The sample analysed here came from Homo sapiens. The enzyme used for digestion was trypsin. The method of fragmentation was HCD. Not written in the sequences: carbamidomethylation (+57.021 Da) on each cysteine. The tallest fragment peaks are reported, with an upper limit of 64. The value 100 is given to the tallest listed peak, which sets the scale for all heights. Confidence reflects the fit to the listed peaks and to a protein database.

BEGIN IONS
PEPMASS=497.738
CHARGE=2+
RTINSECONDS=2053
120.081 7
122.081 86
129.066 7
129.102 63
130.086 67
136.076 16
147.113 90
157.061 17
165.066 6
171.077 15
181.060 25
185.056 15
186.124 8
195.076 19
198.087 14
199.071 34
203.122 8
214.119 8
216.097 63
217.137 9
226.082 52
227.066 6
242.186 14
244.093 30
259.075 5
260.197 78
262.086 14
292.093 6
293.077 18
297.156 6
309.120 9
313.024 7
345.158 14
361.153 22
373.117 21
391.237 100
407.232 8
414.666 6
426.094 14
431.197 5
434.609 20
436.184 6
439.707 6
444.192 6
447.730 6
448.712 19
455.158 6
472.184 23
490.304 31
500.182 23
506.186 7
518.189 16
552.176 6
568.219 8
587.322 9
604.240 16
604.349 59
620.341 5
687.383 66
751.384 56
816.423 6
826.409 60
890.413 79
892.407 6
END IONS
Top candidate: NEM(+15.99)NVMLK
Chance of being right: 0.98
Backbone bonds with an ion: 6 of 7
Protein's organism: Homo sapiens
Neutral mass: 993.461 Da
Ions assigned: {"y3": 391.237, "y1": 147.113, "y2": 260.197, "y1-NH3": 130.086, "y6-CH4SO": 687.383, "a2": 216.097, "y1-H2O": 129.102, "y5": 604.349, "y6": 751.384, "b2-H2O": 226.082, "y4": 490.304, "b2": 244.093, "internal M(+15.99)NV": 361.153, "b3-H2O": 373.117, "b5": 604.240, "y2-H2O": 242.186, "internal NVM": 345.158, "internal M(+15.99)N": 262.086, "y5-NH3": 587.322, "internal NV": 214.119, "internal NV-CO": 186.124, "b2-NH3": 227.066, "y7-CH4SO": 816.423}